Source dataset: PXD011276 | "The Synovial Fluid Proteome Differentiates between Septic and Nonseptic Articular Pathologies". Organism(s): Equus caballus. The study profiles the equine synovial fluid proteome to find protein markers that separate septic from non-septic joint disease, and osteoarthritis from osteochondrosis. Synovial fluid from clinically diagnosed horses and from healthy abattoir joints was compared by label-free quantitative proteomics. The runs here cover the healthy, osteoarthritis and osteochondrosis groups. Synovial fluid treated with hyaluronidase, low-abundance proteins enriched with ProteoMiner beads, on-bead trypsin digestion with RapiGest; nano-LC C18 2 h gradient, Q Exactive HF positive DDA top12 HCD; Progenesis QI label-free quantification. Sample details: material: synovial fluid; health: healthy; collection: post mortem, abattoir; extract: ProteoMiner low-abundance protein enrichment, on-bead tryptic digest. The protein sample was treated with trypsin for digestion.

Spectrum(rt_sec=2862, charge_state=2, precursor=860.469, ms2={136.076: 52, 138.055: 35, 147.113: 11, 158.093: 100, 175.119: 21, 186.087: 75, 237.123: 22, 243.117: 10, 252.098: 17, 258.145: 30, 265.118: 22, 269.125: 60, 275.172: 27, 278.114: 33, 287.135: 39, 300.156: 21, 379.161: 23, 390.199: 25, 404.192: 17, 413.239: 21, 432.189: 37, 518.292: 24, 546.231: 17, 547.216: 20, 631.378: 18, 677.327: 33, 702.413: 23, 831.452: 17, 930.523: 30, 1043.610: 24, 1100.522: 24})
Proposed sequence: [Carbamidomethyl]-GATYNIIVEALKDQK
Confidence: 70%
Precursor neutral mass: 1718.923 Da
Assigned peaks:
136.076  imm. Y
147.113  y1
158.093  a2
186.087  b2
237.123  internal TY-CO
258.145  y2-NH3
265.118  internal TY
269.125  b3-H2O
275.172  y2
278.114  internal YN
287.135  b3
300.156  internal VEA
379.161  internal TYN
390.199  y3
413.239  internal IVEA
432.189  b4-H2O
518.292  y4
546.231  b5-H2O
547.216  b5-NH3
631.378  y5
677.327  b6
702.413  y6
831.452  y7
930.523  y8
1043.610  y9